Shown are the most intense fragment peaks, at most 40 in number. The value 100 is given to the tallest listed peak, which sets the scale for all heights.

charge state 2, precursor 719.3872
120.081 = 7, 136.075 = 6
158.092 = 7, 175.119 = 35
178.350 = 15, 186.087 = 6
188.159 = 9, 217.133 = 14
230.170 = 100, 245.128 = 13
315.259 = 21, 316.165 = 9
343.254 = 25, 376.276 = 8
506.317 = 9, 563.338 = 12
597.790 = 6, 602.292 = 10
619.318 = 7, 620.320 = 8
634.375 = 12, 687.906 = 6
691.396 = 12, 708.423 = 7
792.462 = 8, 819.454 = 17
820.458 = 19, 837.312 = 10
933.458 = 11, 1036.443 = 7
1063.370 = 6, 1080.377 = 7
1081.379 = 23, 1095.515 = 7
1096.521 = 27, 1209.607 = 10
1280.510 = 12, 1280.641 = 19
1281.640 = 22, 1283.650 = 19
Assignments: 175.119 -> y1, 619.318 -> y5, 1095.515 -> y10, 343.254 -> b1, 506.317 -> b2, 563.338 -> b3, 634.375 -> b4, 691.396 -> b5, 819.454 -> b6, 158.092 -> y1-NH3, 602.292 -> y5-NH3, 315.259 -> a1, 186.087 -> int. GAG, 316.165 -> int. PFA, 120.081 -> imm(F), 136.075 -> imm(Y), 230.170 -> tag ion
Candidate peptides:
1. [TMT6plex]-IYGAGQPFAER 99%
Mass error: -1.2 ppm
Matched intensity: 52%
Backbone bonds with an ion: 7 of 10
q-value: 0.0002
Protein: DNA polymerase subunit gamma-1 (POLG, P54098)
Protein's organism: Homo sapiens
Stretches of unproven order: P7-E10

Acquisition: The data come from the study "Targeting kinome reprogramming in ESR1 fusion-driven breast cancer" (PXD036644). Organisms in this study: Homo sapiens and Mus musculus. Sample details: material: patient-derived xenograft tumor; clinical group: ER-positive breast cancer; fraction: 04. Protease: trypsin. Acquisition: HCD on LTQ Orbitrap.